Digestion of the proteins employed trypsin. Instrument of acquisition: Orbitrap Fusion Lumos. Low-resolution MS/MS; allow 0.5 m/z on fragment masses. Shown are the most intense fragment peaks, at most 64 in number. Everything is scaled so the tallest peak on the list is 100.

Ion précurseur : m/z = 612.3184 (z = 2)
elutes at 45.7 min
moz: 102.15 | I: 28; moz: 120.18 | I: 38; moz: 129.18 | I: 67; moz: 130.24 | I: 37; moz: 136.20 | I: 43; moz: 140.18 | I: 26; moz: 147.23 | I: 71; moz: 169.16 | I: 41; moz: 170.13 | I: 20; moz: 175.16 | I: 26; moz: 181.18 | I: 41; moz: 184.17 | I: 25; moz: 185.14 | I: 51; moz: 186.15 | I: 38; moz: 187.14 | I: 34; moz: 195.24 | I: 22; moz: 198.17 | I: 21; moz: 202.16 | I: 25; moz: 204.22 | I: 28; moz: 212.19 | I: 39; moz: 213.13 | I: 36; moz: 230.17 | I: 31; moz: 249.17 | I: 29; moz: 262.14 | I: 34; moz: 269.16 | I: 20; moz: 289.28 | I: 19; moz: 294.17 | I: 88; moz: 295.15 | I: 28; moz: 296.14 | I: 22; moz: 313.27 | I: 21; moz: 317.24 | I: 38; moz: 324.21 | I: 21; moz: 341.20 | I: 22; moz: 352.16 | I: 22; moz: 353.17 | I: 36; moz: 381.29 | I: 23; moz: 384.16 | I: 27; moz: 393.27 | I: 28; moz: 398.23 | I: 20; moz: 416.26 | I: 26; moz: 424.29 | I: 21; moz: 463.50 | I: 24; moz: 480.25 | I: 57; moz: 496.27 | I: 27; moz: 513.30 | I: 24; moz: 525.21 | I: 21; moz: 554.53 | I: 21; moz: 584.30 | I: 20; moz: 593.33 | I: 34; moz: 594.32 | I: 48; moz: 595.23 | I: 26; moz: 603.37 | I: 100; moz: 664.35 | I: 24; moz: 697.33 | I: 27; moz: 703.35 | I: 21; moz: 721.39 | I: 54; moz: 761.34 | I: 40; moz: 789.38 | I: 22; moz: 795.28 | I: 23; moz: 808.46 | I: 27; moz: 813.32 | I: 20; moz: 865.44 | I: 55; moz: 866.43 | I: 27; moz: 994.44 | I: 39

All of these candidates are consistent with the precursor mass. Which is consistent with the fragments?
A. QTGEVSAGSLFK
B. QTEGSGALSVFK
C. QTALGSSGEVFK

Answer: B

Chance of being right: 0.99
Peak labels:
120.18,imm. F
147.23,y1
202.16,a2
230.17,b2
294.17,y2
341.20,b3-H2O
393.27,y3
398.23,b4-H2O
416.26,b4
480.25,y4
593.33,y5
603.37,parent-H2O++
664.35,y6
703.35,y7-H2O
721.39,y7
808.46,y8
813.32,b9-H2O
865.44,y9
866.43,y9 isotope
994.44,y10